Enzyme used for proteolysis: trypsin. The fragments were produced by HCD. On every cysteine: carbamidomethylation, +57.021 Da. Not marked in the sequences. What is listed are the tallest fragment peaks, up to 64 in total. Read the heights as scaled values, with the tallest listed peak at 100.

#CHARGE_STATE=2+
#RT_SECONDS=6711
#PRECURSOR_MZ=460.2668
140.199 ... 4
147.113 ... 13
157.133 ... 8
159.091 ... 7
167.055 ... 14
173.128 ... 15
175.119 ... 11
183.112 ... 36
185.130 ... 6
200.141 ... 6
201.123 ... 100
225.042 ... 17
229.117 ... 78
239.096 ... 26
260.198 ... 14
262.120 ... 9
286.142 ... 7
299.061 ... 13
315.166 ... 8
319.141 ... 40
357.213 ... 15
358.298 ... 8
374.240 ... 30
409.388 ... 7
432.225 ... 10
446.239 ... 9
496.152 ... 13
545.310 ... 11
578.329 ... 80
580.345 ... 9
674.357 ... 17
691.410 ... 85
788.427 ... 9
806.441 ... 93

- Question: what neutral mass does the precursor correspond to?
  From (m/z − 1.00728) × 2 we get 918.519 Da.

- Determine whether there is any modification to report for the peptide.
  The answer is no.

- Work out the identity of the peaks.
  147.113 = y(1); 260.198 = y(2); 374.240 = y(3); 578.329 = y(5); 691.410 = y(6); 806.441 = y(7); 229.117 = b(2); 357.213 = y(3)-NH3; 788.427 = y(7)-H2O; 201.123 = a(2); 262.120 = int FN; 286.142 = int DLG; 319.141 = int GFN; 432.225 = int LGFN

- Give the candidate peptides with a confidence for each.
  IDLGFNLK
Estimated confidence: 0.99

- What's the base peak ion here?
  Ion a(2) is the peak at m/z 201.123: the first 2 residues (ID), charge 1+, minus CO.

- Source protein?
  Cytochrome c biogenesis protein (B9G79_10850, A0A1Z3N979, Bdellovibrio bacteriovorus), residues 356 to 363.